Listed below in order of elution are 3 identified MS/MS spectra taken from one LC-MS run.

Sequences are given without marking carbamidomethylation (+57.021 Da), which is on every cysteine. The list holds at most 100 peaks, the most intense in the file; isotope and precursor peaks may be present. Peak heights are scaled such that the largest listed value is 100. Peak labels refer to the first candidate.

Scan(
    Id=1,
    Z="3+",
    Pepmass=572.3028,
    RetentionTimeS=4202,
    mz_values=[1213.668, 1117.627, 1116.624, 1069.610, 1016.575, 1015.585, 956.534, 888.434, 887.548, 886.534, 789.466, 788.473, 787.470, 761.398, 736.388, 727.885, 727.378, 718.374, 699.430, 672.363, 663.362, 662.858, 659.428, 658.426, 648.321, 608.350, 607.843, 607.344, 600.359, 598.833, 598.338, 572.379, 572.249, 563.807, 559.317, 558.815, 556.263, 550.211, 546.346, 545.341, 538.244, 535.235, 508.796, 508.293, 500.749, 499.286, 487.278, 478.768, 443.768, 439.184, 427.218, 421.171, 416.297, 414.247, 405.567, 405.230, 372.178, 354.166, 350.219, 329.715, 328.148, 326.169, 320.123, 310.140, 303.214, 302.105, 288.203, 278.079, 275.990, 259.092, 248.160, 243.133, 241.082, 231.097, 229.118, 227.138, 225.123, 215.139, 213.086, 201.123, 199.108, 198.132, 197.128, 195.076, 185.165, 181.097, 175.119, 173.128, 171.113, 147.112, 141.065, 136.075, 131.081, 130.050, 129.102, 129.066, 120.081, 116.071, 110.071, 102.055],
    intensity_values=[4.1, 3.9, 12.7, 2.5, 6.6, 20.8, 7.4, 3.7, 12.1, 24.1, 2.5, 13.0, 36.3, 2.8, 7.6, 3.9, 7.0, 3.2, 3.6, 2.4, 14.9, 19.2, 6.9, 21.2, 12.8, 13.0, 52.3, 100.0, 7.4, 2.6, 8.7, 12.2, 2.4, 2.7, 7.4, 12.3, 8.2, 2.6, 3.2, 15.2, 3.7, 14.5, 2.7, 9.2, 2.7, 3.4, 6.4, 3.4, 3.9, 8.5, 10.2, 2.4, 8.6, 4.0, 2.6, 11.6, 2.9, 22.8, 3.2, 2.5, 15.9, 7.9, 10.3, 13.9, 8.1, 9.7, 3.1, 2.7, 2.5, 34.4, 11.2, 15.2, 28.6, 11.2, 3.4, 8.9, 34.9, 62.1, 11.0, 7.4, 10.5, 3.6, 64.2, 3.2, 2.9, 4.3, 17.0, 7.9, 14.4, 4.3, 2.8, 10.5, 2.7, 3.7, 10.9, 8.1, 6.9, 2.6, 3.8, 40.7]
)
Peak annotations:
mz,ion
175.119,y1
303.214,y2
416.297,y3
545.341,y4
658.426,y5
329.715,y5++
787.470,y6
886.534,y7
443.768,y7++
1015.585,y8
508.293,y8++
1116.624,y9
558.815,y9++
1213.668,y10
607.344,y10++
736.388,y12++
243.133,b2
372.178,b3
499.286,y8-H2O++
598.338,y10-H2O++
662.858,y11-H2O++
727.378,y12-H2O++
225.123,b2-H2O
354.166,b3-H2O
761.398,b13-H2O++
102.055,a1
215.139,a2
171.113,internal PT-CO
181.097,internal PT-H2O
199.108,internal PT
201.123,internal EV-CO
213.086,internal TE-H2O
229.118,internal EV
231.097,internal TE
241.082,internal EE-H2O
259.092,internal EE
310.140,internal EPT-H2O
328.148,internal EPT
427.218,internal PTEV
556.263,internal PTEVE
508.796,y8++ isotope
546.346,y4 isotope
559.317,y9++ isotope
607.843,y10++ isotope
608.350,y10++ 2nd isotope
659.428,y5 isotope
663.362,y11-H2O++ isotope
727.885,y12-H2O++ isotope
788.473,y6 isotope
1117.627,y9 isotope
Leading candidate: ELEEPTEVEIELKR via the M+1 peak 0.99
Modified residues: none; Bonds covered: 12 of 13; Observed mass: 1713.887 Da (M+1 peak)

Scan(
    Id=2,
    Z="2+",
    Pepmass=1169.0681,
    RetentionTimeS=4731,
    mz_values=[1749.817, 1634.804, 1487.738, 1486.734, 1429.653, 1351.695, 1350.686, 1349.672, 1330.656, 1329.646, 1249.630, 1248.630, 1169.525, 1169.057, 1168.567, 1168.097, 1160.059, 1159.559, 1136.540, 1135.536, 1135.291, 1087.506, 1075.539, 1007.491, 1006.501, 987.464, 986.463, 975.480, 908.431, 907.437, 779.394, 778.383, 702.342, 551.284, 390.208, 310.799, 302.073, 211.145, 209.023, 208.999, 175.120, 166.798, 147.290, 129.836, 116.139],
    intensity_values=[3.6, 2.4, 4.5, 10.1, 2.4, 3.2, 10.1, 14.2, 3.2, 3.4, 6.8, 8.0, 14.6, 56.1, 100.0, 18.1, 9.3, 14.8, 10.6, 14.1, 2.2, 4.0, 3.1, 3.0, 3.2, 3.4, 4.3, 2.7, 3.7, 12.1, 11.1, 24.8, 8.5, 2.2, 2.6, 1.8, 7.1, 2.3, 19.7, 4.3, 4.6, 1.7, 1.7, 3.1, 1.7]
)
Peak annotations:
mz,ion
175.120,y1
390.208,y4
778.383,y7
907.437,y8
1006.501,y9
1135.536,y10
1248.630,y11
1349.672,y12
1486.734,y13
702.342,b7
986.463,b9
1087.506,b10
1329.646,b12
1159.559,precursor-NH3++
987.464,b9 isotope
1136.540,y10 isotope
1160.059,precursor-NH3++ isotope
1249.630,y11 isotope
1330.656,b12 isotope
1350.686,y12 isotope
1351.695,y12 2nd isotope
1487.738,y13 isotope
Leading candidate: SVAESIDFHTIEVEPQYSGAR via the M+2 peak 0.99
Modified residues: none; Bonds covered: 10 of 20; Species: Arabidopsis thaliana; Observed mass: 2336.122 Da (M+2 peak)

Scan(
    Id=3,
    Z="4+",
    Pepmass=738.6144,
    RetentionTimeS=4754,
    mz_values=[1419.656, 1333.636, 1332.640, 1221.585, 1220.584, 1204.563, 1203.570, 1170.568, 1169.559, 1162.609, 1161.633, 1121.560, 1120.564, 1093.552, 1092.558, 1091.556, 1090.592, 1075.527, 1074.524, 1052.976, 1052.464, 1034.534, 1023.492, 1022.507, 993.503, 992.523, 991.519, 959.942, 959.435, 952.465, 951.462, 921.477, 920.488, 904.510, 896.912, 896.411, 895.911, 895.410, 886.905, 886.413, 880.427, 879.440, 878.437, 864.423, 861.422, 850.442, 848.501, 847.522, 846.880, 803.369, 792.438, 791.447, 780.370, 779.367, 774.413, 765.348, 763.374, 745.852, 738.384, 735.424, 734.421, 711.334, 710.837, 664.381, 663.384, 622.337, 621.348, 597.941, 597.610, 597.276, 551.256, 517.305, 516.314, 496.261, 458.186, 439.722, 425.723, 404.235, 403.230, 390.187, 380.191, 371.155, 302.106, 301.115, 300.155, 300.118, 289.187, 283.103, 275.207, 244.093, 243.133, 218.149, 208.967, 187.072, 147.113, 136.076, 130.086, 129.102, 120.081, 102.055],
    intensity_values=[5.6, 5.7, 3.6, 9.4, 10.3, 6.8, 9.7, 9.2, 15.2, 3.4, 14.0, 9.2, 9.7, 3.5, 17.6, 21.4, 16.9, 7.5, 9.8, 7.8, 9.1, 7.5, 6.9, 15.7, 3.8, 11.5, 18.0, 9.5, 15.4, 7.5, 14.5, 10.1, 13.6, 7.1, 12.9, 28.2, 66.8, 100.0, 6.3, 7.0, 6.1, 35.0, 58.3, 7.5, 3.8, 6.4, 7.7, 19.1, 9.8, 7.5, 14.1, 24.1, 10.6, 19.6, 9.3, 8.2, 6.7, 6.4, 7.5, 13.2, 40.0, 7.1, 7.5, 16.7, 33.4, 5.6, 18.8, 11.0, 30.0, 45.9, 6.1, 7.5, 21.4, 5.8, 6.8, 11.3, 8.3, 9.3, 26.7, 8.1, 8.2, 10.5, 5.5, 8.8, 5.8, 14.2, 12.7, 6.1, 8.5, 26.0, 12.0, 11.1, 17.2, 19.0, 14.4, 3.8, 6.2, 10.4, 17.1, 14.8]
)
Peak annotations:
mz,ion
147.113,y1
275.207,y2
763.374,y6
864.423,y7
951.462,y8
1022.507,y9
1169.559,y10
1332.640,y11
1419.656,y12
745.852,y13++
803.369,y14++
846.880,y15++
895.410,y16++
597.276,y16+++
959.435,y18++
1052.464,y20++
243.133,b2
380.191,b3
621.348,b5
734.421,b6
904.510,b8
1090.592,b10
1161.633,b11
129.102,y1-H2O
130.086,y1-NH3
886.413,y16-H2O++
1220.584,y23-H2O++
187.072,internal GE
244.093,internal GEG
300.118,internal PSD
300.155,internal LGE
371.155,internal APSD
458.186,internal PSDAS
102.055,immonium E
120.081,immonium F
136.076,immonium Y
597.610,y16+++ isotope
597.941,y16+++ 2nd isotope
735.424,b6 isotope
895.911,y16++ isotope
896.411,y16++ 2nd isotope
896.912,y16++ 3rd isotope
952.465,y8 isotope
959.942,y18++ isotope
1170.568,y10 isotope
1333.636,y11 isotope
Leading candidate: IEHLQLLGEGAPSDASYFASTETEEKK via the M+1 peak 0.99
Modified residues: none; Bonds covered: 21 of 26; Observed mass: 2950.428 Da (M+1 peak)

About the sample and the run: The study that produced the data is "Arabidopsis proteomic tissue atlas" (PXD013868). Source species: Arabidopsis thaliana. Sample conditions: strain: Columbia-0; genotype: wild type. Proteolytic enzyme: trypsin. The mass spectrometer used was Q Exactive HF, with HCD as the fragmentation method.